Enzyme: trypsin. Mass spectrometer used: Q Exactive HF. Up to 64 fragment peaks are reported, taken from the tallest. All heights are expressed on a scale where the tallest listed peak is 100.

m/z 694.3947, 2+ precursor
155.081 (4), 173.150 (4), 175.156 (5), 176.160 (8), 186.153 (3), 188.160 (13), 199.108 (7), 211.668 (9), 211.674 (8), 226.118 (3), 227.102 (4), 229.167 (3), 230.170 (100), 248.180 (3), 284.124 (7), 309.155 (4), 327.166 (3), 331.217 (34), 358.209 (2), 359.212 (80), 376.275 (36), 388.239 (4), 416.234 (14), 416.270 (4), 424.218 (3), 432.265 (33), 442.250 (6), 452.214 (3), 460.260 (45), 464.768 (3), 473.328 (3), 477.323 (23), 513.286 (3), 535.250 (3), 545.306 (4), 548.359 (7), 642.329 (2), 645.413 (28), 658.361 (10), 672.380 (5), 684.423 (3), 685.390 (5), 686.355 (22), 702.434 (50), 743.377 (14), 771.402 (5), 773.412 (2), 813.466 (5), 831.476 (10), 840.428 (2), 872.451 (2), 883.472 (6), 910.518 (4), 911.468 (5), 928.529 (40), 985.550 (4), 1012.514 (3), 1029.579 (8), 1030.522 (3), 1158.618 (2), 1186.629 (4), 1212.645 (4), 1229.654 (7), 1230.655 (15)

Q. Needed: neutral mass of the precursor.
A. Neutral mass = 2 × (m/z − 1.00728) = 1386.775 Da.

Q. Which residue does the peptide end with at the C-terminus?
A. Lysine (K)

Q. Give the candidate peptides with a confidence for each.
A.
#1 [TMT6plex]-ETPEGPATK[TMT6plex], confident

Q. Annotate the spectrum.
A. {"230.170": "cleaved tag", "359.212": "b1", "702.434": "y5", "460.260": "b2", "928.529": "y7", "376.275": "y1", "331.217": "a1", "432.265": "a2", "645.413": "y4", "477.323": "y2", "686.355": "b4", "743.377": "b5", "658.361": "a4", "831.476": "y6", "1029.579": "y8", "199.108": "int. TP", "284.124": "int. PEG", "548.359": "y3", "883.472": "a7", "442.250": "b2-H2O", "911.468": "b7", "685.390": "precursor-H2O++", "813.466": "y6-H2O", "910.518": "y7-H2O", "227.102": "int. PE", "155.081": "int. GP", "684.423": "y5-H2O", "327.166": "int. GPAT", "452.214": "int. PEGPA", "464.768": "y7++", "1012.514": "b8", "226.118": "int. GPA", "840.428": "b6"}

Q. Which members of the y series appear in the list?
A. y1, y2, y3, y4, y5, y6, y7 and y8.

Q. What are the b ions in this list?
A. b1, b2, b4, b5, b6, b7 and b8.

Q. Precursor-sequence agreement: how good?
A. m/z (calc) = 694.3953; error = -0.9 ppm.

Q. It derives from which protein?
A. Mitochondrial antiviral-signaling protein (Mavs, Q8VCF0), residues 363 to 371.